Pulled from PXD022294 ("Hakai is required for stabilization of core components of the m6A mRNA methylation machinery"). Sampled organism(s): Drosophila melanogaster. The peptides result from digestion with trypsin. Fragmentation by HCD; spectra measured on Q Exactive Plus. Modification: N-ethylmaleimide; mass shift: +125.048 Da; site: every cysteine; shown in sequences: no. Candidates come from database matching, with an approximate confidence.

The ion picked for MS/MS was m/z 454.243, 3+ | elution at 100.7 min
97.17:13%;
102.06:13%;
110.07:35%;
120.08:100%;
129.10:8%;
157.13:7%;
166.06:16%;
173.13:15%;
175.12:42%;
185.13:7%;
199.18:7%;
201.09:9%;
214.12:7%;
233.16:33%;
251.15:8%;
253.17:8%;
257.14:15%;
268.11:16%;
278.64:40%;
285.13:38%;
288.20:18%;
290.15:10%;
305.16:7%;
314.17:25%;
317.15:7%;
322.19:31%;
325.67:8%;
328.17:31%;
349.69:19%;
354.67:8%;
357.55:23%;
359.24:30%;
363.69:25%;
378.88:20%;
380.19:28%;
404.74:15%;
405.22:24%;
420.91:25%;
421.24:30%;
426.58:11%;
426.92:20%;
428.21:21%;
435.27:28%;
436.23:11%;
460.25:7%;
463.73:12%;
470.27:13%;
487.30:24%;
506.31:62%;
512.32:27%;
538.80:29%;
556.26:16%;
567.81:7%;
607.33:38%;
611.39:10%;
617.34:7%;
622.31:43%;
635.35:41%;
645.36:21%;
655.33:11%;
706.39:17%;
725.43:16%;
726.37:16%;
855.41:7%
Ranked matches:
- FHRDVAEALFR (confidence 99%)
Explained intensity: 56% | Bonds covered: 9 of 10 | Protein match: Karst, isoform E (kst, A8JNJ6) | Location: 1981-1991 | Protein's organism: Drosophila melanogaster | Neutral mass: 1359.707 Da | Order not shown by the fragments: R3-D4
What each peak is:
97.17:13% = ?;
102.06:13% = Imm-E;
110.07:35% = Imm-H;
120.08:100% = Imm-F;
129.10:8% = ?;
157.13:7% = int. AL-CO;
166.06:16% = ?;
173.13:15% = ?;
175.12:42% = y1;
185.13:7% = int. AL;
199.18:7% = ?;
201.09:9% = int. AE;
214.12:7% = ?;
233.16:33% = ?;
251.15:8% = ?;
253.17:8% = ?;
257.14:15% = a2;
268.11:16% = ?;
278.64:40% = b4²⁺;
285.13:38% = b2;
288.20:18% = ?;
290.15:10% = ?;
305.16:7% = y2-NH3;
314.17:25% = int. EAL;
317.15:7% = ?;
322.19:31% = y2;
325.67:8% = ?;
328.17:31% = b5²⁺;
349.69:19% = ?;
354.67:8% = ?;
357.55:23% = ?;
359.24:30% = ?;
363.69:25% = b6²⁺;
378.88:20% = ?;
380.19:28% = ?;
404.74:15% = ?;
405.22:24% = y10³⁺;
420.91:25% = ?;
421.24:30% = ?;
426.58:11% = ?;
426.92:20% = ?;
428.21:21% = b7²⁺;
435.27:28% = y3;
436.23:11% = ?;
460.25:7% = ?;
463.73:12% = b8²⁺;
470.27:13% = ?;
487.30:24% = ?;
506.31:62% = y4;
512.32:27% = ?;
538.80:29% = y9²⁺;
556.26:16% = b4;
567.81:7% = ?;
607.33:38% = y10²⁺;
611.39:10% = ?;
617.34:7% = y5-H2O;
622.31:43% = ?;
635.35:41% = y5;
645.36:21% = ?;
655.33:11% = b5;
706.39:17% = y6;
725.43:16% = ?;
726.37:16% = b6;
855.41:7% = b7
Probable second peptide in the scan: LRLEVNM[Oxidation]QALR, 3+, precursor 453.59. Ions: y2 288.20 | y3 359.24 | y4 487.30 | b4 512.32 | b5 611.39 | b6 725.43